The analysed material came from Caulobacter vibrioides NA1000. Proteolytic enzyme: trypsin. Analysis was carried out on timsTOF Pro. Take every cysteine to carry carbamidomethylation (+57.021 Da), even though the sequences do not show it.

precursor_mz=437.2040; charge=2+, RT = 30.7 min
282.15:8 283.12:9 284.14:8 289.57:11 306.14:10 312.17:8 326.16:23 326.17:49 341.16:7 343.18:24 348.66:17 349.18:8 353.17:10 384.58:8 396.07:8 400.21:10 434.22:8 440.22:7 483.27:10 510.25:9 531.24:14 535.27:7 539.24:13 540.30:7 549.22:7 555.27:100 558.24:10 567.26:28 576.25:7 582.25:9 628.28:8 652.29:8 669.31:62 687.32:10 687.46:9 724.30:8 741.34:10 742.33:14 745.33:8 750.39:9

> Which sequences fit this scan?
WRPDWGG, probability 95%

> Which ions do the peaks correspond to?
b4+ (555.27), y6-H2O+ (669.31), b2+ (343.18), b2-NH3+ (326.16), b5+ (741.34), y6+ (687.32)

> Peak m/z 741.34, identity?
m/z 741.34, ion b5+, the first 5 residues (WRPDW), charge 1+.

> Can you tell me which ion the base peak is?
The peak at m/z 555.27 is assigned to b4+, which represents the first 4 residues (WRPD), charge 1+.

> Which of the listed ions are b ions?
b2, b4 and b5.